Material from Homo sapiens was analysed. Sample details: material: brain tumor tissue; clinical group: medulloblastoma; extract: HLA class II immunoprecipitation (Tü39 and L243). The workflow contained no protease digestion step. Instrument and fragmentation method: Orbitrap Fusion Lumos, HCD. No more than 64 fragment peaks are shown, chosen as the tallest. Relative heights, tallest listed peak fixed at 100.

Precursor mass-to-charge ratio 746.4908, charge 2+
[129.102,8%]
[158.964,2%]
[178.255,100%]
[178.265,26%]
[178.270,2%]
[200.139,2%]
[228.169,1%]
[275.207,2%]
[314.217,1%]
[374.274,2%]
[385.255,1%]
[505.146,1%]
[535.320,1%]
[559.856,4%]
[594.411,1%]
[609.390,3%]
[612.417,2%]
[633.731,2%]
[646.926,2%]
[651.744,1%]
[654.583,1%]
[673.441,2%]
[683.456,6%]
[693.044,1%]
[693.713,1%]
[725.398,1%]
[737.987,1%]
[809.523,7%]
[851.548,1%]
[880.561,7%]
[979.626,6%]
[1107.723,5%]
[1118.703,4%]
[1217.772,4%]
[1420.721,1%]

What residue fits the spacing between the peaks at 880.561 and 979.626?
gap=99.065; residue=valine (V); residue mass=99.068

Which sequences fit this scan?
{"AKGKKVAPAPAVVKK": "99%"}

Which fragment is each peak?
y1-18 129.102 | y8 809.523 | y9 880.561 | b7 683.456 | y10 979.626 | y11 1107.723 | b13 1217.772 | b12 1118.703 | b12^2 559.856 | b13^2 609.390 | b6 612.417 | y2 275.207 | b2 200.139 | y3 374.274 | b14^2 673.441 | y13^2 646.926 | b9 851.548 | int. PAPAVV 535.320 | int. KGK 314.217 | b4 385.255 | b6-18 594.411